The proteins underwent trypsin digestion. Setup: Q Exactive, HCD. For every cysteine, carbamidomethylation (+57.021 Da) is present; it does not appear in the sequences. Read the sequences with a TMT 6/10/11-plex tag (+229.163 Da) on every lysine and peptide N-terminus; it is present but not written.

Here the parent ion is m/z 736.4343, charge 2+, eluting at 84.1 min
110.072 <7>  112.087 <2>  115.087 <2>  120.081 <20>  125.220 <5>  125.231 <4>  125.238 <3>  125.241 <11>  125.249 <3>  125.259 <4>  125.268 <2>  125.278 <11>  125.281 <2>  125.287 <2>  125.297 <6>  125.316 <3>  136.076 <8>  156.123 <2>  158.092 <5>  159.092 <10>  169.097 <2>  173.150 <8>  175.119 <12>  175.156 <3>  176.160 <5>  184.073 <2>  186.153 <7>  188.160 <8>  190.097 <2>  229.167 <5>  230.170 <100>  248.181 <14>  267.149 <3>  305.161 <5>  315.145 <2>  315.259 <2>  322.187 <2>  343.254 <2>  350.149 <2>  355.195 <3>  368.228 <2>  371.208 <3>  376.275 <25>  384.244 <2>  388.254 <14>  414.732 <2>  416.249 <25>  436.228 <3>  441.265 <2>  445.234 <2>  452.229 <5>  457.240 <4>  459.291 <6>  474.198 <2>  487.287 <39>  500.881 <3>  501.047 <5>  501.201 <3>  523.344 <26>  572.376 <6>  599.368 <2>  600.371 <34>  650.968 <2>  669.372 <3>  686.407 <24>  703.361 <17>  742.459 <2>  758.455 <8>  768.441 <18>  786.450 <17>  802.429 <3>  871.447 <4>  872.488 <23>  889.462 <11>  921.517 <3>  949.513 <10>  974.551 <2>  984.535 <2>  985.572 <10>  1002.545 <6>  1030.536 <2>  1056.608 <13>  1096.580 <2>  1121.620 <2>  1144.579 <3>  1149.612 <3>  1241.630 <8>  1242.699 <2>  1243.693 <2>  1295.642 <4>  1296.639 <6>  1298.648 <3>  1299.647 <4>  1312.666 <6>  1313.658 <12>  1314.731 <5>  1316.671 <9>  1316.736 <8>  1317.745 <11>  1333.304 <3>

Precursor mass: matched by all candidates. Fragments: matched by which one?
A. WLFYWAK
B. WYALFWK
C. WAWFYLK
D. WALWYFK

D, sequence WALWYFK. Matched fragment ions of the b and y series: 4 for A, 4 for B, 6 for C and 12 for D.

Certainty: probable
Annotated peaks:
imm(F) 120.08
imm(Y) 136.08
imm(W) 159.09
tag ion 230.17
int. WY 350.15
int. ALW 371.21
y1+ 376.28
a1+ 388.25
b1+ 416.25
a2+ 459.29
b2+ 487.29
y2+ 523.34
a3+ 572.38
b3+ 600.37
y3+ 686.41
a4+ 758.46
b4-H2O+ 768.44
b4+ 786.45
y4+ 872.49
a5+ 921.52
b5+ 949.51
y5+ 985.57
y6+ 1056.61
b6+ 1096.58